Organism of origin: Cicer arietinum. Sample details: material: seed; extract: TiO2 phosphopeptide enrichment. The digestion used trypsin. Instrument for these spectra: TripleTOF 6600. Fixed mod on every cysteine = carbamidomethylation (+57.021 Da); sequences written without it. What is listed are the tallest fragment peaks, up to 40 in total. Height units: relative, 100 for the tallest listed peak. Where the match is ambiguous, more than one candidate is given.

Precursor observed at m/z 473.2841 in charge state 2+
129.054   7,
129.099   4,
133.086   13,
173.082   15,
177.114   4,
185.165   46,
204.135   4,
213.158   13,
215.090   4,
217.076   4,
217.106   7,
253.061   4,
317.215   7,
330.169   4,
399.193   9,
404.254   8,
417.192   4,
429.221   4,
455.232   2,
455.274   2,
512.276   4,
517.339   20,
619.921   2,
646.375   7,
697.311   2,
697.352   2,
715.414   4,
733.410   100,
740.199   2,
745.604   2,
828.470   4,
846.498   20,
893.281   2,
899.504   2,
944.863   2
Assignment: VLSEISLGK (almost certain, 99%)
Mods: none | Formula: C42H76N10O14 | Calculated mass: 944.5542 Da | Error: -0.6 ppm | Explained intensity: 68% | Bond coverage: 7 of 8 | Protein: Bifunctional protein FolD 2 (LOC101508530, A0A1S2XTS8) | Measured neutral mass: 944.554 Da | Order taken from the database: G8-K9
Identified fragments: y7 at 733.410, a2 at 185.165, y8 at 846.498, y5 at 517.339, b2 at 213.158, y4 at 404.254, y3 at 317.215, y6 at 646.375, y2 at 204.135, LSE internal at 330.169, y8-H2O at 828.470